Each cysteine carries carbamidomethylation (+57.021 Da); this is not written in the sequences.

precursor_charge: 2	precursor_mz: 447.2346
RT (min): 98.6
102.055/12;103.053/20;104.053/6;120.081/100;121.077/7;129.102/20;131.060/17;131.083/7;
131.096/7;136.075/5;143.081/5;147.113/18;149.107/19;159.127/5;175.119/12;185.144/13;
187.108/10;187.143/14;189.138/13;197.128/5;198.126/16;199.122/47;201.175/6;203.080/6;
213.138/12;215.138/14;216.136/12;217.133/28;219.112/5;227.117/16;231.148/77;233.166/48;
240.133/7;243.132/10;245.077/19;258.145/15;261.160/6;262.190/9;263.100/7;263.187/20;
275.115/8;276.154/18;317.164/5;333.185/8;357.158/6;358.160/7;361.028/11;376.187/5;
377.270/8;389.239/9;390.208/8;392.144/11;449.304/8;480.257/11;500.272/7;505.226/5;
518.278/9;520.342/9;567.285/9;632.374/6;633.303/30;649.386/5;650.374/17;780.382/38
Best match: LFDEIEK (high)
Molecular formula: C41H64N8O14
Calculated mass: 892.4542 Da
Precursor error: +0.5 ppm
Share of listed intensity explained: 38%
Measured neutral mass: 892.455 Da
Assignments:
102.055 → Imm-E
120.081 → Imm-F
129.102 → y1-H2O
147.113 → y1
233.166 → a2
258.145 → y2-H2O
261.160 → b2
276.154 → y2
317.164 → y5^2+
358.160 → internal-DEI
376.187 → b3
389.239 → y3
392.144 → internal-FDE
500.272 → y4-H2O
505.226 → b4
518.278 → y4
633.303 → y5
780.382 → y6

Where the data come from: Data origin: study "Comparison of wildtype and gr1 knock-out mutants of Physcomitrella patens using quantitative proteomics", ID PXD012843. Sampled organism(s): Physcomitrium patens. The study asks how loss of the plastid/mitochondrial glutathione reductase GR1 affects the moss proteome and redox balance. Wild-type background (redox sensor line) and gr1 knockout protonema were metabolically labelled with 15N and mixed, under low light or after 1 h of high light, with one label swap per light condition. Experimental condition: material: protonema; treatment: high light; time: 1 h; mixed genotypes: wild type background (plastid roGFP2 sensor line) and gr1 knockout. Proteolysis: trypsin. Spectra from Q Exactive, fragmentation method HCD.